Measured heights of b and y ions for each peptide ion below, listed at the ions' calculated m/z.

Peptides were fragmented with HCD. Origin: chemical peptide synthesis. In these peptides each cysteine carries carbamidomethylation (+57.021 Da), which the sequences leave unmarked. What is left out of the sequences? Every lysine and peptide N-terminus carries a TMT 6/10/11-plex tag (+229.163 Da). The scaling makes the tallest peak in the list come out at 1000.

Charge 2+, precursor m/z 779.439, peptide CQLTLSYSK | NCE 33
376.2757/680 y1,390.2009/780 b1,463.3078/650 y2,518.2595/940 b2,626.3711/500 y3,631.3435/890 b3,713.4031/1000 y4,732.3912/820 b4,
826.4872/560 y5,845.4752/630 b5,927.5349/850 y6,932.5073/440 b6,1040.6189/390 y7,1168.6775/330 y8,1182.6027/140 b8

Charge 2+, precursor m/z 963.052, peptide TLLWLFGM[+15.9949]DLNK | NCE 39
331.2179/540 b1,376.2757/260 y1,444.3019/830 b2,490.3187/210 y2,557.3860/1000 b3,603.4027/350 y3,718.4297/120 y4,743.4653/490 b4,
856.5494/300 b5,922.4865/30 y6,1003.6178/80 b6,1060.6393/50 b7,1069.5549/20 y7,1182.6390/10 y8

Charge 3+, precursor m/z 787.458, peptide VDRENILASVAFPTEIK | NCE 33
376.2757/170 y1,408.7551/270 y5²⁺,422.2297/10 b5²⁺,444.2656/20 b2,478.7718/30 b6²⁺,482.2893/100 y6²⁺,489.3598/140 y2,535.3138/80 b7²⁺,
570.8323/120 b8²⁺,614.3484/340 b9²⁺,618.4024/110 y3,663.8826/350 b10²⁺,699.4011/1000 b11²⁺,719.4501/140 y4,772.9354/420 b12²⁺,816.5028/750 y5,
821.4617/20 b13²⁺,871.9855/10 b14²⁺,936.5068/30 b15²⁺,959.0540/10 y15²⁺,963.5712/150 y6,993.0489/10 b16²⁺,1016.5674/10 y16²⁺,1034.6084/110 y7,
1069.6204/10 b7,1133.6768/10 y8,1140.6575/20 b8,1220.7089/20 y9,1227.6895/30 b9,1291.7460/10 y10,1326.7579/30 b10,1397.7950/80 b11,
1544.8634/70 b12

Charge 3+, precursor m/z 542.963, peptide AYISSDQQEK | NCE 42
376.2757/440 y1,464.2707/1000 b2,505.3183/370 y2,577.3547/210 b3,633.3769/160 y3,664.3867/70 b4,761.4355/40 y4,866.4457/70 b6

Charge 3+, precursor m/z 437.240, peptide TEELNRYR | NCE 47
175.1190/860 y1,247.6453/50 y3²⁺,304.6668/50 y4²⁺,331.2179/600 b1,338.1823/420 y2,361.2088/150 y5²⁺,425.7301/70 y6²⁺,460.2605/1000 b2,
490.2514/40 y7²⁺,494.2834/20 y3,589.3031/440 b3,608.3263/20 y4,702.3871/40 b4,721.4104/20 y5,816.4301/50 b5

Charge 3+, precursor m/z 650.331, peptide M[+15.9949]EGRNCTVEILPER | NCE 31
175.1190/1000 y1,304.1616/20 y2,360.1890/90 b4²⁺,377.2056/40 b1,401.2143/230 y3,417.2105/50 b5²⁺,506.2482/140 b2,514.2984/110 y4,
547.7496/70 b7²⁺,597.2839/160 b8²⁺,615.8110/50 y10²⁺,627.3824/290 y5,661.8052/350 b9²⁺,693.8616/50 y11²⁺,718.3472/340 b10²⁺,722.3723/540 y12²⁺,
756.4250/300 y6,774.8892/480 b11²⁺,786.8936/200 y13²⁺,823.4156/30 b12²⁺,855.4935/240 y7,887.9369/440 b13²⁺,956.5411/100 y8,1116.5718/50 y9,
1230.6147/110 y10

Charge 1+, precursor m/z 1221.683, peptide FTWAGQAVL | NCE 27
377.2386/160 b1,478.2863/240 b2,558.3246/10 y6,664.3656/370 b3,735.4027/610 b4,744.4039/30 y7,792.4242/230 b5,845.4516/30 y8,
920.4828/640 b6,991.5199/850 b7,1090.5883/1000 b8